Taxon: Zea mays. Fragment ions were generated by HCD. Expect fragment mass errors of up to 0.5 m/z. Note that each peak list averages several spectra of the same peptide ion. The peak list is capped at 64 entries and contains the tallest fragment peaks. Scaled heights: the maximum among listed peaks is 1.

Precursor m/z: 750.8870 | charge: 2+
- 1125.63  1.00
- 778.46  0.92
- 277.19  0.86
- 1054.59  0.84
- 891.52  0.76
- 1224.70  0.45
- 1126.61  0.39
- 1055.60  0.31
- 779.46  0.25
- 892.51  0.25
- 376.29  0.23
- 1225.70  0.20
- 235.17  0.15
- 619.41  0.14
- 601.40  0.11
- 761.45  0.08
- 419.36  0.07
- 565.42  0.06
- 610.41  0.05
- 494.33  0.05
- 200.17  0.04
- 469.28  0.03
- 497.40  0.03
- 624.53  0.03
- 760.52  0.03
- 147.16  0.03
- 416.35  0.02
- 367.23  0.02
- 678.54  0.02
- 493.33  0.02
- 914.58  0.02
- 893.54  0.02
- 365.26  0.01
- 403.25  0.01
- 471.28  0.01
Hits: {"LYVAYLC[+57.0215]PFAQR": "90%"}
PTMs: carbamidomethylation on C7
Calculated monoisotopic mass: 1499.7595 Da
Share of listed intensity explained: 91%
Cleavages seen: 5 of 11
Labelled peaks:
277.19  b2
376.29  b3
419.36  a4
601.40  y5-NH3
610.41  b5
760.52  y6-H2O
761.45  y6-NH3
778.46  y6
779.46  y6 13C
891.52  y7
892.51  y7 13C
1054.59  y8
1055.60  y8 13C
1125.63  y9
1126.61  y9 13C
1224.70  y10
1225.70  y10 13C